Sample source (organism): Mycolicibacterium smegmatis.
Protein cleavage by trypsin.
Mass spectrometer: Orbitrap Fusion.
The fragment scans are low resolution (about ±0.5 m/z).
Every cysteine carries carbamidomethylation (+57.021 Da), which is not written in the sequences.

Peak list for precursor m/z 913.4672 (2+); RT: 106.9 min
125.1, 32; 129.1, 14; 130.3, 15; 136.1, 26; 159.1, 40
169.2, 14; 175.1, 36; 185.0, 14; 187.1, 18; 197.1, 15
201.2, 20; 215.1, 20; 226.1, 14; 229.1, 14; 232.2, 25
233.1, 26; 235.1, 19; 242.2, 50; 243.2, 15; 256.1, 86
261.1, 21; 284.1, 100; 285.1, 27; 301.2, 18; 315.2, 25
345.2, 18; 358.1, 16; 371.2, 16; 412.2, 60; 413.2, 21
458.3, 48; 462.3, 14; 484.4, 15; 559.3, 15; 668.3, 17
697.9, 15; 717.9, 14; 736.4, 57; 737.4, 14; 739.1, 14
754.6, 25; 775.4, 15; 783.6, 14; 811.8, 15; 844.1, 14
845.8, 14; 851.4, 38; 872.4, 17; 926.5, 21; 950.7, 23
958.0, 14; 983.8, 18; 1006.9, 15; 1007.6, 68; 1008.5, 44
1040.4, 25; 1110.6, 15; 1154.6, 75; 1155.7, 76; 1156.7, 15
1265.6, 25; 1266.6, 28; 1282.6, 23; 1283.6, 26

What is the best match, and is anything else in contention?
FLPWQFGVDYDLIGR (confidence 0.99)

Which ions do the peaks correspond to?
136.1,imm. Y
159.1,imm. W
175.1,y1
215.1,y2-NH3
232.2,y2
233.1,a2
261.1,b2
345.2,y3
458.3,y4
736.4,y6
737.4,y6 isotope
783.6,y13++
851.4,y7
950.7,y8
1007.6,y9
1008.5,y9 isotope
1154.6,y10
1265.6,y11-NH3
1282.6,y11